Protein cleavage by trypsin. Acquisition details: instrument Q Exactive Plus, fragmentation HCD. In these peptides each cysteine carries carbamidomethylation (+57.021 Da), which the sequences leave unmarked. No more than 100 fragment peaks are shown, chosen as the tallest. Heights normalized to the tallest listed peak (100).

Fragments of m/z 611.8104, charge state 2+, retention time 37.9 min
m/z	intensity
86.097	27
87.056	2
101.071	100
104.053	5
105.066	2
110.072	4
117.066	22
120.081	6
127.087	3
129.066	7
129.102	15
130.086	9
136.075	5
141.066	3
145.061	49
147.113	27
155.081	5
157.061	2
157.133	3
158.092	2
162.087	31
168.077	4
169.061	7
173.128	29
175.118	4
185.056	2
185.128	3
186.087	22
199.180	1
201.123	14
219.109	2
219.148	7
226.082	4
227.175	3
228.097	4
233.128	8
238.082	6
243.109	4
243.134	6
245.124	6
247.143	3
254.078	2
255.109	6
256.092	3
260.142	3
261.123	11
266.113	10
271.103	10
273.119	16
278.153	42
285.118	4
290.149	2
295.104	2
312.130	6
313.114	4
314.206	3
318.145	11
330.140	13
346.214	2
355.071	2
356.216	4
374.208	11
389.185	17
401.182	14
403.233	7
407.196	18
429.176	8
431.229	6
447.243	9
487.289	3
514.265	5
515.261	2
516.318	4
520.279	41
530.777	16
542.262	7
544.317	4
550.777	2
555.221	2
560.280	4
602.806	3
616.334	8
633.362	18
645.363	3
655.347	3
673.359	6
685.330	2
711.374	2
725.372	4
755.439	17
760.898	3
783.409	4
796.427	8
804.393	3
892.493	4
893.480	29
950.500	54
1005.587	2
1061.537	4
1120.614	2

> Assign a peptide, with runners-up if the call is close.
SGQGPYILEMK
Confidence: almost certain

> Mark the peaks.
| m/z | ion |
|---|---|
| 86.097 | L/I immonium |
| 101.071 | Q immonium |
| 104.053 | M immonium |
| 117.066 | a2 |
| 127.087 | int GP-28 |
| 129.102 | y1-18 |
| 130.086 | y1-17 |
| 136.075 | Y immonium |
| 145.061 | b2 |
| 147.113 | y1 |
| 155.081 | int GP |
| 158.092 | int GQ-28 |
| 186.087 | int GQ |
| 199.180 | int IL-28 |
| 227.175 | int IL |
| 243.109 | int GQG |
| 243.134 | int LE |
| 245.124 | a3 |
| 255.109 | b3-18 |
| 256.092 | b3-17 |
| 260.142 | y2-18 |
| 261.123 | y2-17 |
| 273.119 | b3 |
| 278.153 | y2 |
| 312.130 | b4-18 |
| 313.114 | b4-17 |
| 318.145 | int GPY |
| 330.140 | b4 |
| 356.216 | int ILE |
| 374.208 | int PYI |
| 389.185 | y3-18 |
| 407.196 | y3 |
| 431.229 | int GPYI |
| 447.243 | y7^2 |
| 487.289 | int PYIL |
| 520.279 | y4 |
| 530.777 | y9-18^2 |
| 602.806 | precursor-18^2 |
| 616.334 | y5-17 |
| 633.362 | y5 |
| 685.330 | b7-18 |
| 796.427 | y6 |
| 893.480 | y7 |
| 950.500 | y8 |
| 1061.537 | y9-17 |
Looks chimeric with: SILASNQDLHPQILER, charge 3, m/z 612.00; its peaks: y1 175.118, b2 201.123, b3 314.206, y6 755.439, y7 892.493, y8 1005.587, y9 1120.614